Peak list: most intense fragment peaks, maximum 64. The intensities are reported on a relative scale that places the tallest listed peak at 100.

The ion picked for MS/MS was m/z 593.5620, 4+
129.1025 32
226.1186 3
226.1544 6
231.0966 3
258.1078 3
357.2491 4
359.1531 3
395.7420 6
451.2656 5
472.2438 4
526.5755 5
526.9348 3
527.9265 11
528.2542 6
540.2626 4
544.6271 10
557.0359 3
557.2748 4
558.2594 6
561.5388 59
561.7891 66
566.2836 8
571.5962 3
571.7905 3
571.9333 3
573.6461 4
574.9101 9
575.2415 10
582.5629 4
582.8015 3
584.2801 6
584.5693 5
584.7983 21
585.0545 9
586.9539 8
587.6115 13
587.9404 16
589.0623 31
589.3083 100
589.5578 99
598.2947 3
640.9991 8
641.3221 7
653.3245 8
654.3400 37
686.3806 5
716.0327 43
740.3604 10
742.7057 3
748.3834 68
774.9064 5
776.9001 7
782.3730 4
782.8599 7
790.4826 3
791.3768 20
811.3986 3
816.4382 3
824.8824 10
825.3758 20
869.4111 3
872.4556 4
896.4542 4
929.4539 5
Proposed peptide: KPPEKPLPNQKGSTESSDYLR 90%
Formula: C103H167N29O35
Calculated mass: 2370.2179 Da
Precursor mass error: +0.4 ppm
Matched intensity: 66%
Matched peaks:
226.1544: b2
231.0966: internal TE
395.7420: b7(2+)
451.2656: y3
527.9265: y14(3+)
544.6271: b15(3+)
561.5388: y20(4+)
561.7891: y20(4+) iso1
566.2836: y4
573.6461: b16(3+)
589.0623: prec-H2O(4+)
589.3083: prec-NH3(4+)
589.5578: prec-NH3(4+) iso1
640.9991: b18(3+)
653.3245: y5
716.0327: y19(3+)
740.3604: y6
748.3834: y20(3+)
782.3730: y14-H2O(2+)
782.8599: y14-NH3(2+)
790.4826: b7
791.3768: y14(2+)
816.4382: b15(2+)
869.4111: y7
896.4542: y16(2+)

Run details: Sample conditions: run type: standard. Precursor fragmentation: HCD. These are synthetic peptides, not a digest.